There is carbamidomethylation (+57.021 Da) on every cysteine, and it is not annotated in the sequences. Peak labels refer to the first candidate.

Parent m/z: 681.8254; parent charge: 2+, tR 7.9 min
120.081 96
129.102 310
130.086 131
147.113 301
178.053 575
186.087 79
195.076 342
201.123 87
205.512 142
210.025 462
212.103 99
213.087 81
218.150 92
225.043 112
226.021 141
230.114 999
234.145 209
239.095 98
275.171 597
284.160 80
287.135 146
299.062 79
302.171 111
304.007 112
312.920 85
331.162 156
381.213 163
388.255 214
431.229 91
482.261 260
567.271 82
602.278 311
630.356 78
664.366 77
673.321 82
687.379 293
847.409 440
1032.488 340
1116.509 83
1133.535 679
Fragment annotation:
y1-H2O	129.102
y1-NH3	130.086
y1	147.113
int(GQ)	186.087
y2-NH3	201.123
b2-H2O	212.103
b2-NH3	213.087
y2	218.150
b2	230.114
y3	275.171
int(QTG)	287.135
b3	331.162
y4	388.255
y11(2+)	567.271
y6	630.356
y7	687.379
y8	847.409
y10	1032.488
y11-NH3	1116.509
y11	1133.535
Sequence: TQTGQCGNQIGAK
Chance of being right: 99%
Precursor error: +0.4 ppm
Backbone bonds with an ion: 9 of 12
Organism: Homo sapiens
Neutral mass: 1361.636 Da
Specificity: one end was not made by the enzyme
Residues the ladder does not order: T1-Q2, G4-Q5, N8-Q9

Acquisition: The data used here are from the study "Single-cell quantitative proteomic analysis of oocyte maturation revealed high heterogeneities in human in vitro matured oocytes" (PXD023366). The origin of the sample is Homo sapiens. Conditions of this sample: material: oocyte (single cell); time: metaphase II; treatment: in vivo maturation. The digesting enzyme was trypsin. The peptide ions were fragmented by HCD; the mass spectrometer was Q Exactive HF.